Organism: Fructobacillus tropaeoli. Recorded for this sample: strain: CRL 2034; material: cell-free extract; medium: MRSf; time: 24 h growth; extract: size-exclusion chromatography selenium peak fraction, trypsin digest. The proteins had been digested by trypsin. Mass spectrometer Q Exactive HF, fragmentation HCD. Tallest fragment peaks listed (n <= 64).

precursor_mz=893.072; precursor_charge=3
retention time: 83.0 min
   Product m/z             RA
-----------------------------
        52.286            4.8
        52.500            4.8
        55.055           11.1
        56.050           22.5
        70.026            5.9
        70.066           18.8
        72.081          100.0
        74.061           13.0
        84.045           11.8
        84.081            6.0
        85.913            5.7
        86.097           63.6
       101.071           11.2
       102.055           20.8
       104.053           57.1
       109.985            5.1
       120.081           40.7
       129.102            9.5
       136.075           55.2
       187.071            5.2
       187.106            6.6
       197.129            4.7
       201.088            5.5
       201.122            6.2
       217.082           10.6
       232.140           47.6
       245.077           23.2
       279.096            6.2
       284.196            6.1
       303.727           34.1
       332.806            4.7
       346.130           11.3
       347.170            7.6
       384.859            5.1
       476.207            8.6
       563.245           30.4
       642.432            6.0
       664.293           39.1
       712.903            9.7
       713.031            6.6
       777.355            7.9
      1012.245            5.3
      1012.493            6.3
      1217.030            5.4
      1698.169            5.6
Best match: EPFFQLGEVTDEMVDYLTSEDGR
Chance of being right: 0.60
Fragment annotation: immonium P = 70.066, immonium V = 72.081, immonium T = 74.061, immonium E-18 = 84.045, immonium L/I = 86.097, immonium Q = 101.071, a1 = 102.055, immonium M = 104.053, immonium F = 120.081, immonium Y = 136.075, internal GE = 187.071, internal TD = 217.082, y2 = 232.140, internal DE = 245.077, internal DY = 279.096, y3 = 347.170, y4 = 476.207, y5 = 563.245, y6 = 664.293